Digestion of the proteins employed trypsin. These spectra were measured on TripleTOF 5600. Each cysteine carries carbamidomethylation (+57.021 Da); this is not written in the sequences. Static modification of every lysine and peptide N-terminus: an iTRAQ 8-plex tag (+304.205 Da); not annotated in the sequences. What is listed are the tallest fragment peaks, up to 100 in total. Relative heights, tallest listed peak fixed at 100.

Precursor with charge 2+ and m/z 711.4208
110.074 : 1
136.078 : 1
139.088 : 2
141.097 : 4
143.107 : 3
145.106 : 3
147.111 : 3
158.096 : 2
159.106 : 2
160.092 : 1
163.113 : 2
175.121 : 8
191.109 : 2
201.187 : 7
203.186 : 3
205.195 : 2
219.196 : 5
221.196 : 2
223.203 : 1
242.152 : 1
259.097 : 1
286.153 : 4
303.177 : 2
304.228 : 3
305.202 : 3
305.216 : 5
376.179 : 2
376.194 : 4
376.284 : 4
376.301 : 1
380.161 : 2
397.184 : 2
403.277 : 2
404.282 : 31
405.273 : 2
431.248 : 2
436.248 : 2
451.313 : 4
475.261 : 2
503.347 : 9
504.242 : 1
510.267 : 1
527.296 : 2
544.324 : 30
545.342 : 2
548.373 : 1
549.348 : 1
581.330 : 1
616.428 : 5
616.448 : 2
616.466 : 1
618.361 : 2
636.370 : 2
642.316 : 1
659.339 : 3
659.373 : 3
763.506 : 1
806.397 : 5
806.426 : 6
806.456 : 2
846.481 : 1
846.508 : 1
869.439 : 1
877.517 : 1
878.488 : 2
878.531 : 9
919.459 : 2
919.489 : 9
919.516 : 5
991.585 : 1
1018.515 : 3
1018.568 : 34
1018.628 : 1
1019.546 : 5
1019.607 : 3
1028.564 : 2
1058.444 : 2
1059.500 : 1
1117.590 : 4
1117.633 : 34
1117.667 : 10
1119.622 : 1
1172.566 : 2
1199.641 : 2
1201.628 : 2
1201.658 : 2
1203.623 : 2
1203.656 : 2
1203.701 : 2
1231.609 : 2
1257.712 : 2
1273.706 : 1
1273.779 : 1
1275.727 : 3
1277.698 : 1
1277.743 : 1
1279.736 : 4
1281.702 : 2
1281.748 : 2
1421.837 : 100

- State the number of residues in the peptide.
  Residues: 9.

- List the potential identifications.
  {"VVIFDLQQR": "near certain"}

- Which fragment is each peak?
  y1 175.12, y2-NH3 286.15, y2 303.18, tag ion 305.22, a1 376.28, b1 404.28, b2 503.35, internal FDLQ 504.24, y4-NH3 527.30, y4 544.32, b3 616.43, y5-NH3 642.32, y5 659.34, b4 763.51, y6 806.43, b5 878.53, y7 919.49, y8 1018.57, parent 1421.84

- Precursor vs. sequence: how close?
  The deviation from the calculated m/z of 711.4245 is -5.2 ppm.

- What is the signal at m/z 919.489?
  That peak, m/z 919.489, is y7: the last 7 residues (IFDLQQR), charge 1+.

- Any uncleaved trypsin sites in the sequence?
  Missed cleavages: none.

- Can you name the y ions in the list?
  y1, y2, y4, y5, y6, y7 and y8.